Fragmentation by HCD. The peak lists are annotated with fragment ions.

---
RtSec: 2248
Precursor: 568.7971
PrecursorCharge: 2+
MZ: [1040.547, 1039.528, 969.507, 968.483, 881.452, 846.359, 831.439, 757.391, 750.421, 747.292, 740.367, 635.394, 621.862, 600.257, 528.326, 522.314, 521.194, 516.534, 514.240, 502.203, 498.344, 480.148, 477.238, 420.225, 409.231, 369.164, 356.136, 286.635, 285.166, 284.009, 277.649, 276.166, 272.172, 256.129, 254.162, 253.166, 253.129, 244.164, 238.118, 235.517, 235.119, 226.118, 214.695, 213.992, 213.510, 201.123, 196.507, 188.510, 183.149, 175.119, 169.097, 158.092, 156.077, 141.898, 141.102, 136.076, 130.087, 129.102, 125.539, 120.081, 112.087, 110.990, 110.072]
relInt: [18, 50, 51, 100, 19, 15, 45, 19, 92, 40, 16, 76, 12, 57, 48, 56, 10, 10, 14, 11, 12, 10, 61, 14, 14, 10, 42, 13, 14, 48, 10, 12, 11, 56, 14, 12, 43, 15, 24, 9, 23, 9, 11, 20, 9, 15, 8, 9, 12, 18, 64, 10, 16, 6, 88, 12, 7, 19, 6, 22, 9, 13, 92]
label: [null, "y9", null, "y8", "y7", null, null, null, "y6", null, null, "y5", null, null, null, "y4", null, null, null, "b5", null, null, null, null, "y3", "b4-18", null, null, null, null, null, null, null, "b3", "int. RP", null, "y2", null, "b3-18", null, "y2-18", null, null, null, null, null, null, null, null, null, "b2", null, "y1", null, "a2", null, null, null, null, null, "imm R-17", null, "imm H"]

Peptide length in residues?
10 amino acid residues.

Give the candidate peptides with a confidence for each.
PASMDLLRPH
How sure: 99%

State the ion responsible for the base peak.
m/z 968.483 = y8; the last 8 residues (SMDLLRPH), charge 1+.

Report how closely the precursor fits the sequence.
Against the calculated m/z of 568.7977, the error is -1.0 ppm.

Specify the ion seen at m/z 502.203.
m/z 502.203 corresponds to b5, i.e. the first 5 residues (PASMD), charge 1+.

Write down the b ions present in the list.
b2, b3 and b5.